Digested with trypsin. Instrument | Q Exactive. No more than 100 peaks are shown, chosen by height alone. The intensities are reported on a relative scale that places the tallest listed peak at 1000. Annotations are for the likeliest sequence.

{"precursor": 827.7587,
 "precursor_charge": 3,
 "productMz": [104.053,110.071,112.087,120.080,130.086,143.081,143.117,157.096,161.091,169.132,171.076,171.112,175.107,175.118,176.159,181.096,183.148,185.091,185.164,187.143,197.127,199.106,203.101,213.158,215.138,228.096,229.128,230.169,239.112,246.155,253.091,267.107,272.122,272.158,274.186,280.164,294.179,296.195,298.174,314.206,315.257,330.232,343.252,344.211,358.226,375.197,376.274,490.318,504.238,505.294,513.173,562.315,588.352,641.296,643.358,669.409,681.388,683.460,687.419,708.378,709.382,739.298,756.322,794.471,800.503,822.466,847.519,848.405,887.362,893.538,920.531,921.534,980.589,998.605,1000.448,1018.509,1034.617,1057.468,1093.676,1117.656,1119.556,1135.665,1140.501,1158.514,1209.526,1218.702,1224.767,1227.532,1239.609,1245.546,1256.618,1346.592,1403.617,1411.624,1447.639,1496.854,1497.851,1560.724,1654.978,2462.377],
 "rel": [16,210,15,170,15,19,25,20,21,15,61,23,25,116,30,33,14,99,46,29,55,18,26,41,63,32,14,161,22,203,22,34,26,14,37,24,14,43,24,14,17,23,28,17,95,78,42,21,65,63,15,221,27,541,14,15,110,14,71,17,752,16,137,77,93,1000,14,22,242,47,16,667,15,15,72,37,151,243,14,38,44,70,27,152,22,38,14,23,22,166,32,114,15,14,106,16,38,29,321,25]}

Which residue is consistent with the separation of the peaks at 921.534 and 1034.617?
With a residue mass of 113.084, leucine or isoleucine (L/I) matches the gap of 113.083.

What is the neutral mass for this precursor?
With 1.00728 as the proton mass, (m/z − 1.00728) × 3 = 2480.254 Da.

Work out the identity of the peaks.
822.466: b5; 709.382: b4; 921.534: b6; 641.296: y5; 1057.468: y9; 887.362: y7; 562.315: b3; 110.071: imm H; 246.155: y2; 120.080: imm F; 1245.546: y11; 230.169: tag ion; 1158.514: y10; 1034.617: b7; 756.322: y6; 175.118: y1; 1346.592: y12; 681.388: a4; 1447.639: y13; 185.091: int TT-18; 358.226: b1; 375.197: y3; 794.471: a5; 1000.448: y8; 1135.665: b8; 504.238: y4; 215.138: int LT; 505.294: b2; 197.127: int LT-18; 893.538: a6; 185.164: int LV-28; 296.195: int VLT-18; 213.158: int LV; 1218.702: b9-18; 1117.656: b8-18; 267.107: int HE; 1560.724: y14; 187.143: int LT-28; 1140.501: y10-18; 203.101: int TT; 175.107: int TT-28; 143.117: int GI-28; 330.232: a1; 1227.532: y11-18; 171.112: int GI; 239.112: int HE-28; 253.091: int DH; 739.298: y6-17; 104.053: imm M; 513.173: int MDHE; 112.087: imm R-17; 272.158: int TGI; 314.206: int VLT; 229.128: y2-17

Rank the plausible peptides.
#1 (tmt)-QFGFLVLTTSTGIMDHEEAR, 99%

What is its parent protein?
40S ribosomal protein S15a (NEMVEDRAFT_v1g159589, A7RJV0), residues 98 to 117.

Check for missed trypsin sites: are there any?
Zero missed sites.

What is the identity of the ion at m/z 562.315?
That's b3 at m/z 562.315, in other words the first 3 residues (QFG), charge 1+.